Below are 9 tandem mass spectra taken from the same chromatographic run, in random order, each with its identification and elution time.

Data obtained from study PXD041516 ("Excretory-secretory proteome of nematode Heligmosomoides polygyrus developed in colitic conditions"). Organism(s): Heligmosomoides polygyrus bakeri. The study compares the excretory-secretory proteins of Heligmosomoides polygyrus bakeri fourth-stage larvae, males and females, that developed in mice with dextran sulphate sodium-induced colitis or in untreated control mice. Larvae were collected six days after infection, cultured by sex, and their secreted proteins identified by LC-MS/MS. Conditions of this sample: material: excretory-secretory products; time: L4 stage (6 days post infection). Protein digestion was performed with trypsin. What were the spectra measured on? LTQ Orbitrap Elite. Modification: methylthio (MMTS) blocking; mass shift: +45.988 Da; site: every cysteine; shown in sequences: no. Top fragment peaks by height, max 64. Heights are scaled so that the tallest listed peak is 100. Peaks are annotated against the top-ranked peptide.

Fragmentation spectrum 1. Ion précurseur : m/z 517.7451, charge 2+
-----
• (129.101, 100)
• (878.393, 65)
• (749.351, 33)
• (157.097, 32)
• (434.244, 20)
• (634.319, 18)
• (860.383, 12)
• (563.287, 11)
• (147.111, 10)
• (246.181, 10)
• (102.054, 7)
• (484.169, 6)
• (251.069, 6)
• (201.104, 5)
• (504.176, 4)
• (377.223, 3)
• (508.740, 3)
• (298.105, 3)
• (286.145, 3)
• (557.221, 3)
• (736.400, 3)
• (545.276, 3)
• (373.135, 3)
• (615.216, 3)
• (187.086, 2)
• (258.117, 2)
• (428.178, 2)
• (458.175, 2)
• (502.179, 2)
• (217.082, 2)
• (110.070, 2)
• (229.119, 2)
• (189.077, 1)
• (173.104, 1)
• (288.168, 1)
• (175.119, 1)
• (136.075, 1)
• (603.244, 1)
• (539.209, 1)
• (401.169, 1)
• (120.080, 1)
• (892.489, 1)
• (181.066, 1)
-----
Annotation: 147.111 is y1 | 246.181 is y2 | 377.223 is y3 | 434.244 is y4 | 563.287 is y5 | 634.319 is y6 | 749.351 is y7 | 878.393 is y8 | 157.097 is b2 | 401.169 is b4 | 545.276 is y5-18 | 860.383 is y8-18 | 129.101 is a2 | 508.740 is parent-18(2+) | 229.119 is int VE | 373.135 is int DAEG | 102.054 is immonium E
Interpretation: GVEDAEGMVK, probability 99%
Recorded at 51.6 min

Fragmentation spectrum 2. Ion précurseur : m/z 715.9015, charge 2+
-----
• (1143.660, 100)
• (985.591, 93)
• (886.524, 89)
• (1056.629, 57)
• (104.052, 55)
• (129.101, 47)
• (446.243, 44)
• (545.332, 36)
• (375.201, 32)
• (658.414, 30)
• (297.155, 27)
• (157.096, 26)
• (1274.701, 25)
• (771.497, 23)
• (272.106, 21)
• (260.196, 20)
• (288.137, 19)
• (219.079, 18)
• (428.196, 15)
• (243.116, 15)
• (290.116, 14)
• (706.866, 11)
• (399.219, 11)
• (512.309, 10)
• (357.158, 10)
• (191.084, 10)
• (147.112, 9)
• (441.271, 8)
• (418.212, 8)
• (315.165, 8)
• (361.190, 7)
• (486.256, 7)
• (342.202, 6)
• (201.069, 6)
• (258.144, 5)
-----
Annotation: 147.112 is y1 | 260.196 is y2 | 545.332 is y5 | 658.414 is y6 | 771.497 is y7 | 886.524 is y8 | 985.591 is y9 | 1056.629 is y10 | 1143.660 is y11 | 1274.701 is y12 | 157.096 is b2 | 288.137 is b3 | 357.158 is b4-18 | 428.196 is b5-18 | 129.101 is a2 | 191.084 is int MS-28 | 201.069 is int MS-18 | 219.079 is int MS | 258.144 is int SAV | 272.106 is int MSA-18 | 290.116 is int MSA | 342.202 is int DLI | 441.271 is int VDLI | 104.052 is immonium M
Interpretation: GVMSAVDLIVADLK, probability 99%
Recorded at 164.3 min

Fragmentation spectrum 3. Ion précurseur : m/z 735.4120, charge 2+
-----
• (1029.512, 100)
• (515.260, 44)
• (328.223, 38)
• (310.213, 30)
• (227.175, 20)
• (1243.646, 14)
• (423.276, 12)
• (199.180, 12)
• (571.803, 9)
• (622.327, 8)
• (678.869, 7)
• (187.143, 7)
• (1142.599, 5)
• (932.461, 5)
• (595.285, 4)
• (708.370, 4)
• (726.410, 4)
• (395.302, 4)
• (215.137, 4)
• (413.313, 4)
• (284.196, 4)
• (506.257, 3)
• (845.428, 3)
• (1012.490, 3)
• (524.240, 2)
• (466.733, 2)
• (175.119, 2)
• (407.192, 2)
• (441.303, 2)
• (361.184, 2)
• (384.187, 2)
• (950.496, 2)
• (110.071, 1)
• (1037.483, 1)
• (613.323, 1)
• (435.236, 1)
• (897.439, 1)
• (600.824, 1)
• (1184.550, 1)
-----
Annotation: 175.119 is y1 | 361.184 is y3 | 595.285 is y5 | 708.370 is y6 | 845.428 is y7 | 932.461 is y8 | 466.733 is y8(2+) | 1029.512 is y9 | 515.260 is y9(2+) | 1142.599 is y10 | 571.803 is y10(2+) | 1243.646 is y11 | 622.327 is y11(2+) | 678.869 is y12(2+) | 227.175 is b2 | 328.223 is b3 | 1012.490 is y9-17 | 506.257 is y9-18(2+) | 613.323 is y11-18(2+) | 310.213 is b3-18 | 199.180 is a2 | 726.410 is parent-18(2+) | 435.236 is int IPSH | 110.071 is immonium H
Interpretation: ILTIPSHLAYGER, probability 99%
Recorded at 89.4 min

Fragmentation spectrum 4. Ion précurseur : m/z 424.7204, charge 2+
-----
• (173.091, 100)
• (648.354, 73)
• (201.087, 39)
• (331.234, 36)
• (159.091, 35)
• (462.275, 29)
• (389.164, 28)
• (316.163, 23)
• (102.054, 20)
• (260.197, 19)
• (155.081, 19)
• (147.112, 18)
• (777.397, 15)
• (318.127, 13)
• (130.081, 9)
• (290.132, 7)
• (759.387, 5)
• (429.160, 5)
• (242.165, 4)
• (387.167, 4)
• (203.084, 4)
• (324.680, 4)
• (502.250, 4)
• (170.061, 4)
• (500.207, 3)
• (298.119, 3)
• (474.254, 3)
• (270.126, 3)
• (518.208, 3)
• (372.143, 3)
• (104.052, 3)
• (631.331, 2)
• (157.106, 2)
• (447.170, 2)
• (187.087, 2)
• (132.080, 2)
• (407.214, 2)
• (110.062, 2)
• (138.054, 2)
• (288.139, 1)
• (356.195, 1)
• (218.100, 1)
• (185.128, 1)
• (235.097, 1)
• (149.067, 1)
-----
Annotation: 147.112 is y1 | 260.197 is y2 | 331.234 is y3 | 462.275 is y4 | 648.354 is y5 | 324.680 is y5(2+) | 777.397 is y6 | 201.087 is b2 | 387.167 is b3 | 518.208 is b4 | 631.331 is y5-17 | 316.163 is y5-17(2+) | 759.387 is y6-18 | 173.091 is a2 | 185.128 is int AL | 203.084 is int MA | 290.132 is int WM-28 | 318.127 is int WM | 389.164 is int WMA | 429.160 is int EWM-18 | 447.170 is int EWM | 502.250 is int WMAL | 102.054 is immonium E | 104.052 is immonium M | 159.091 is immonium W
Interpretation: AEWMALK, probability 99%
Recorded at 86.0 min

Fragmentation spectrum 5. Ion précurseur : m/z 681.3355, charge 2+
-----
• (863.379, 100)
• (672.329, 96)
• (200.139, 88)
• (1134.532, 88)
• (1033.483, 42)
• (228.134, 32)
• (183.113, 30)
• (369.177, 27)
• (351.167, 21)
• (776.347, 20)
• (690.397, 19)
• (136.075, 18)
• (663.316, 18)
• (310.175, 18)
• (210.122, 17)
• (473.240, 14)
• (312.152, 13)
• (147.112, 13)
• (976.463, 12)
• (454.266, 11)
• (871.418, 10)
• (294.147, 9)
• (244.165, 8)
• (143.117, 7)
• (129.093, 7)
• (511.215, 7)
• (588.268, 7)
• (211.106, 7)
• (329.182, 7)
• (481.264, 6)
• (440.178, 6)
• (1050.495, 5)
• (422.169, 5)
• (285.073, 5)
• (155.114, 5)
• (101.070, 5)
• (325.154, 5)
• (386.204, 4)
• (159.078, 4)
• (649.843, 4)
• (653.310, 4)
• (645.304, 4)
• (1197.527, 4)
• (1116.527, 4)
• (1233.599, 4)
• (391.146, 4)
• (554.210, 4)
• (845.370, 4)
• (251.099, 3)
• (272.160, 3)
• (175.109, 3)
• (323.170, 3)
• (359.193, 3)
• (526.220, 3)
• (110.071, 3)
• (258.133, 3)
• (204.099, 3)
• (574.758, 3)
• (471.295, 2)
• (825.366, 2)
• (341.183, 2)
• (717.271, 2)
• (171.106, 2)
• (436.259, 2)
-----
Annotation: 147.112 is y1 | 310.175 is y2 | 473.240 is y3 | 588.268 is y4 | 776.347 is y6 | 863.379 is y7 | 976.463 is y8 | 1033.483 is y9 | 1134.532 is y10 | 1233.599 is y11 | 228.134 is b2 | 329.182 is b3 | 386.204 is b4 | 845.370 is y7-18 | 1116.527 is y10-18 | 210.122 is b2-18 | 211.106 is b2-17 | 312.152 is b3-17 | 369.177 is b4-17 | 871.418 is b9-18 | 101.070 is a1 | 200.139 is a2 | 672.329 is parent-18(2+) | 159.078 is int TG | 272.160 is int TGI | 359.193 is int TGIS | 391.146 is int SSTD | 136.075 is immonium Y
Interpretation: QVTGISSTDYYK, probability 99%
Recorded at 62.4 min

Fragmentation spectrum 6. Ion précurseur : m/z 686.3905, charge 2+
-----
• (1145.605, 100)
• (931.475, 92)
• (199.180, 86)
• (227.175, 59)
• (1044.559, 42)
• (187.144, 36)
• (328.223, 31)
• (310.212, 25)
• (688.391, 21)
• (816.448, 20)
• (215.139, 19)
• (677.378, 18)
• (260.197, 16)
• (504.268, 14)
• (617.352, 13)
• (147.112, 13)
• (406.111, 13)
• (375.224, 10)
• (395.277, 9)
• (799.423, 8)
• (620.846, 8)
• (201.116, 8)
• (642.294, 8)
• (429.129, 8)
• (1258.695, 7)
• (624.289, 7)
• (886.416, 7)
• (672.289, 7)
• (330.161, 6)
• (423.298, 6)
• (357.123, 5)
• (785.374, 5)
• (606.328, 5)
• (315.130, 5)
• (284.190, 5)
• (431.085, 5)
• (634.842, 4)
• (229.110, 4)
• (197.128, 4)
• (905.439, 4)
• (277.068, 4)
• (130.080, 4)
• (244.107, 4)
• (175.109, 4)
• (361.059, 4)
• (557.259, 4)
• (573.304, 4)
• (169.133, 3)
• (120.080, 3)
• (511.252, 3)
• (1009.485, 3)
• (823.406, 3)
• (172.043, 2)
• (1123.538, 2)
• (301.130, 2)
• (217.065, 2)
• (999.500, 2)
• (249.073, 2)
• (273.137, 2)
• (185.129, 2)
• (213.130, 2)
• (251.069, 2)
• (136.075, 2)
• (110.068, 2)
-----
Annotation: 147.112 is y1 | 260.197 is y2 | 375.224 is y3 | 504.268 is y4 | 617.352 is y5 | 688.391 is y6 | 816.448 is y7 | 931.475 is y8 | 1044.559 is y9 | 1145.605 is y10 | 573.304 is y10(2+) | 1258.695 is y11 | 227.175 is b2 | 328.223 is b3 | 799.423 is y7-17 | 620.846 is y11-18(2+) | 310.212 is b3-18 | 423.298 is b4-18 | 199.180 is a2 | 185.129 is int AL | 187.144 is int LT-28 | 197.128 is int LT-18 | 215.139 is int LT | 315.130 is int DQA
Interpretation: LLTIDQALEDIK, probability 99%
Recorded at 135.2 min

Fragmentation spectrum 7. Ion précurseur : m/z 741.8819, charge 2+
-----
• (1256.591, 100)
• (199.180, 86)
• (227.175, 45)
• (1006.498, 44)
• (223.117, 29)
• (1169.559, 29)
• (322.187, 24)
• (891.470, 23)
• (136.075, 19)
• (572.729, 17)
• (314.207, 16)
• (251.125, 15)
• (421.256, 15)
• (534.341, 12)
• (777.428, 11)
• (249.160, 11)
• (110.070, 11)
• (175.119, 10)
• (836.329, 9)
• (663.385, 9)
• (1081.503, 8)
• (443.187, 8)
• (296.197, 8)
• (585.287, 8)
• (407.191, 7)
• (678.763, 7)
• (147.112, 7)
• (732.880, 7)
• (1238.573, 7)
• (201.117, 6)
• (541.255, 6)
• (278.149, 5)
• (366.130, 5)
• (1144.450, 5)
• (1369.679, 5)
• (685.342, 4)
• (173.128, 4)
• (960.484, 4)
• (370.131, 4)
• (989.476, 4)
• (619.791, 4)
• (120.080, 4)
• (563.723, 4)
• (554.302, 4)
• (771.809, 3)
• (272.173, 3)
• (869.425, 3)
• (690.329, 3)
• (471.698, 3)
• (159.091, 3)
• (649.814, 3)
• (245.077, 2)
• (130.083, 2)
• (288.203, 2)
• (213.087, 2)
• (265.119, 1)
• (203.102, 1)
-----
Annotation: 175.119 is y1 | 322.187 is y2 | 421.256 is y3 | 534.341 is y4 | 663.385 is y5 | 777.428 is y6 | 891.470 is y7 | 1006.498 is y8 | 1169.559 is y9 | 585.287 is y9(2+) | 1256.591 is y10 | 1369.679 is y11 | 685.342 is y11(2+) | 227.175 is b2 | 314.207 is b3 | 989.476 is y8-17 | 1238.573 is y10-18 | 619.791 is y10-18(2+) | 296.197 is b3-18 | 199.180 is a2 | 732.880 is parent-18(2+) | 366.130 is int SYD | 120.080 is immonium F | 136.075 is immonium Y
Interpretation: LLSYDNNELVFR, probability 99%
Recorded at 105.8 min

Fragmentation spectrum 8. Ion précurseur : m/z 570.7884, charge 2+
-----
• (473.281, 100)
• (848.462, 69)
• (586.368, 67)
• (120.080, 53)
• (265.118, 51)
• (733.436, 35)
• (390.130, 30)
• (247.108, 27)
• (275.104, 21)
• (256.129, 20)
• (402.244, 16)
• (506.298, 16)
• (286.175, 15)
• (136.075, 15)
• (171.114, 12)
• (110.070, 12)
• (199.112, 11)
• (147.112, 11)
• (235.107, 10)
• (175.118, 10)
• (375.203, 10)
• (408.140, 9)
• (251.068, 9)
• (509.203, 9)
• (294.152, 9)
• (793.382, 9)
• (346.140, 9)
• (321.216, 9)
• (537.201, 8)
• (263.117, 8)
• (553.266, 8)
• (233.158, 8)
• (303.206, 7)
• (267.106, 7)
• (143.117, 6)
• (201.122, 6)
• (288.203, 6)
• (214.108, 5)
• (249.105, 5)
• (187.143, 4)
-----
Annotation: 175.118 is y1 | 288.203 is y2 | 402.244 is y3 | 473.281 is y4 | 586.368 is y5 | 733.436 is y6 | 848.462 is y7 | 408.140 is b3 | 275.104 is b2-18 | 390.130 is b3-18 | 537.201 is b4-18 | 265.118 is a2 | 120.080 is immonium F | 136.075 is immonium Y
Interpretation: EYDFIANIR, probability 99%
Recorded at 101.0 min

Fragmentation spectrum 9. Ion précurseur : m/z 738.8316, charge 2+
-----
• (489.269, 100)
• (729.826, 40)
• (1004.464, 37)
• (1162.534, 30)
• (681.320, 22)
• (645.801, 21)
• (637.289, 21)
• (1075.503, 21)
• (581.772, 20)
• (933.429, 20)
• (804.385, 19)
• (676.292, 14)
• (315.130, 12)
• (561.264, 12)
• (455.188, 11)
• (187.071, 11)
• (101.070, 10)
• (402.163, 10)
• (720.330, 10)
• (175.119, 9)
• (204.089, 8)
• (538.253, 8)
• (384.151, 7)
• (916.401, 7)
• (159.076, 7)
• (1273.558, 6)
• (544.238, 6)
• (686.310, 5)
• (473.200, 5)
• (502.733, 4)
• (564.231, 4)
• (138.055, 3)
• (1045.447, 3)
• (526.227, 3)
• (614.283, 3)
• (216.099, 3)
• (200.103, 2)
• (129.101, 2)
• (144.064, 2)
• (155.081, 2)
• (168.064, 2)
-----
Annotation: 175.119 is y1 | 561.264 is y4 | 676.292 is y5 | 804.385 is y6 | 933.429 is y7 | 1004.464 is y8 | 502.733 is y8(2+) | 1075.503 is y9 | 538.253 is y9(2+) | 1162.534 is y10 | 581.772 is y10(2+) | 645.801 is y11(2+) | 681.320 is y12(2+) | 187.071 is b2 | 315.130 is b3 | 402.163 is b4 | 473.200 is b5 | 544.238 is b6 | 916.401 is b9 | 1045.447 is b10 | 1273.558 is y11-17 | 637.289 is y11-17(2+) | 384.151 is b4-18 | 455.188 is b5-18 | 526.227 is b6-18 | 159.076 is a2 | 729.826 is parent-18(2+) | 200.103 is int AQ | 216.099 is int QS | 101.070 is immonium Q
Interpretation: DAQSAAEKDEQER, probability 99%
Recorded at 28.0 min